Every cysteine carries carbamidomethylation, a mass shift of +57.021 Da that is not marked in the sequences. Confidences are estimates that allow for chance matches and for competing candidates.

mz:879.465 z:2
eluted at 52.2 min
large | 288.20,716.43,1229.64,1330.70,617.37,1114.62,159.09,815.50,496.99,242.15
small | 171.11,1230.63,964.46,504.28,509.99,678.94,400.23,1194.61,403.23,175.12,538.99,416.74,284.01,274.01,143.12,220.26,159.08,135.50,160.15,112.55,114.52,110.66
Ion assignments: {"175.12": "y1 +R", "288.20": "y2 +L", "403.23": "y3 +D", "504.28": "y4 +T", "617.37": "y5 +L", "716.43": "y6 +V", "815.50": "y7 +V", "1114.62": "y10 +GNQ", "1229.64": "y11 +D", "1330.70": "y12 +T", "171.11": "b2 +GL", "242.15": "b3 +A", "143.12": "a2", "159.09": "immonium W"}
Top candidate: GLAWTDGNQVVLTDLR, 99%
Formula: C77H124N22O25 | Calculated mass: 1756.9108 Da | Share of listed intensity explained: 75% | Bond coverage: 12 of 15 | Residues whose order the peaks leave open: G1-L2, G7-Q9

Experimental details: Source organism: Homo sapiens. Fragmentation was carried out by HCD.